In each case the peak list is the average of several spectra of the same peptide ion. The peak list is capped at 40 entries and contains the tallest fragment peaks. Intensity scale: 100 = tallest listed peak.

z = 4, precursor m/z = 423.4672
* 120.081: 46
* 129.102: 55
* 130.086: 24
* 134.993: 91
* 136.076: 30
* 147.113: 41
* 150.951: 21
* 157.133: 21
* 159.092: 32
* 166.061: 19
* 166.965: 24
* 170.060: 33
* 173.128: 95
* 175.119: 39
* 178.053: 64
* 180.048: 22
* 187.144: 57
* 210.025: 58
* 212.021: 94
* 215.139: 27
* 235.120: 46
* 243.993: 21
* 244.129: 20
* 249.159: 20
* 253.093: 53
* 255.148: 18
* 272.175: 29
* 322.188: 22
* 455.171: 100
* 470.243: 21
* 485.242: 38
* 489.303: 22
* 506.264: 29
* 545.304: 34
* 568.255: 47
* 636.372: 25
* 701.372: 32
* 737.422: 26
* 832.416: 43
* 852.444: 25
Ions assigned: 147.113 y(1), 489.303 y(4), 636.372 y(5), 737.422 y(6), 852.444 y(7), 470.243 y(8)^2, 455.171 b(4), 568.255 b(5), 129.102 y(1)-18, 130.086 y(1)-17, 120.081 immonium F
Candidate sequences:
1. AMHDIIASDTFDKVK | firm, 99%
Modified residues: none
Calculated monoisotopic mass: 1689.8396 Da
Matched intensity: 28%
Bond coverage: 8 of 14
Order not fixed by the main ion series: A1-D4, I6-A7, D12-V14

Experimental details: Organism of origin: Escherichia coli. Fragmentation | HCD.